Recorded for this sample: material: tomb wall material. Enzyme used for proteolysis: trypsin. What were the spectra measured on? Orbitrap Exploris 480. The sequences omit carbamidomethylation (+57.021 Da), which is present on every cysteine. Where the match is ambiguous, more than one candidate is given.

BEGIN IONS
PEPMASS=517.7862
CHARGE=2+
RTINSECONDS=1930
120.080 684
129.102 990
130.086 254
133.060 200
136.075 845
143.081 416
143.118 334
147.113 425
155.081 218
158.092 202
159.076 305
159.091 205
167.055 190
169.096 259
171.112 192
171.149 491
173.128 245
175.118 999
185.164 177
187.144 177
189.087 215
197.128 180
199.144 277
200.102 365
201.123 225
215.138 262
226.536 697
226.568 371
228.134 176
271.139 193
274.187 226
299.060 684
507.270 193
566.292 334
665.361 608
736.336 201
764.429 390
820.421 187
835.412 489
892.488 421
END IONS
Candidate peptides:
* AAGAVVYEVR 0.99
Mods: none
Calculated monoisotopic mass: 1033.5556 Da
Share of listed intensity explained: 36%
Bond coverage: 7 of 9
Measured neutral mass: 1033.558 Da
Order taken from the database: Y7-E8
Fragment matches: y(1) (175.118), y(2) (274.187), y(4) (566.292), y(5) (665.361), y(6) (764.429), y(8) (892.488), b(2) (143.081), b(3) (200.102), b(4) (271.139), y(1)-NH3 (158.092), int. GAV (228.134), Y immonium (136.075)